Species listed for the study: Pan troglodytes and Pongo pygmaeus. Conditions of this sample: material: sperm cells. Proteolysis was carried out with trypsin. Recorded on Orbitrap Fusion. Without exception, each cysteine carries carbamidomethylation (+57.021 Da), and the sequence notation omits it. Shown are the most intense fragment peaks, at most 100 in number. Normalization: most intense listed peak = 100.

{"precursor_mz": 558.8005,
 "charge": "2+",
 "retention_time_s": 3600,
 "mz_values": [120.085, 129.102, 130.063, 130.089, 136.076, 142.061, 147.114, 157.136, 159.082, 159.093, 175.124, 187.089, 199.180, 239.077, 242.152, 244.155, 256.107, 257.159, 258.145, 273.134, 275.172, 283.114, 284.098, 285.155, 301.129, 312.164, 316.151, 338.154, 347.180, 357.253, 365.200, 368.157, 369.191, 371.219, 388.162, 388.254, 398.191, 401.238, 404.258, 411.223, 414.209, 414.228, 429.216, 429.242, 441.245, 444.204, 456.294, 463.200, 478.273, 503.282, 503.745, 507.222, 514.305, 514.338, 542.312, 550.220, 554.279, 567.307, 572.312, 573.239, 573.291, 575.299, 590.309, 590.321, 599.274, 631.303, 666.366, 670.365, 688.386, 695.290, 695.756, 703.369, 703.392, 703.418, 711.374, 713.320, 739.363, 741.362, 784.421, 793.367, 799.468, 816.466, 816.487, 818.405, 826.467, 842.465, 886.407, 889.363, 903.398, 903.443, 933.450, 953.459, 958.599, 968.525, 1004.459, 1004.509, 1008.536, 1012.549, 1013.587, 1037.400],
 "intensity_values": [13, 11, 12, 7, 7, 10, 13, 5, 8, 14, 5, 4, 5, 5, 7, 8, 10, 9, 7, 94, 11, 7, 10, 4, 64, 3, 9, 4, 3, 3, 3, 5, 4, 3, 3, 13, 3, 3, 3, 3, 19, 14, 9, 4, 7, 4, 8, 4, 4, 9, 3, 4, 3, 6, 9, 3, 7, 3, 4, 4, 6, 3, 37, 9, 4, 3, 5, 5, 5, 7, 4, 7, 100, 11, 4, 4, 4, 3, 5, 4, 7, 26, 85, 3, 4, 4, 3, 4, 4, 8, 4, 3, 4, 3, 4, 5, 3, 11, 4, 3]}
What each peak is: 147.114 [y1+ +K], 275.172 [y2+ +Q], 388.254 [y3+ +L], 503.282 [y4+ +D], 590.309 [y5+ +S], 703.392 [y6+ +L], 816.487 [y7+ +L], 301.129 [b2+ +NW], 414.209 [b3+ +L], 129.102 [y1-H2O+], 257.159 [y2-H2O+], 258.145 [y2-NH3+], 572.312 [y5-H2O+], 573.291 [y5-NH3+], 799.468 [y7-NH3+], 283.114 [b2-H2O+], 284.098 [b2-NH3+], 953.459 [b8-NH3+], 273.134 [a2+], 316.151 [internal LSD], 159.093 [immonium W]
Shortlist:
* NWLLSDLQK (secure, 99%)
Chemical formula: C51H81N13O15; Calculated monoisotopic mass: 1115.5975 Da; Mass error: -9.9 ppm; Share of listed intensity explained: 55%; Backbone bonds with an ion: 7 of 8; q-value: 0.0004; Measured neutral mass: 1115.586 Da; Cleavage: one end was not made by the enzyme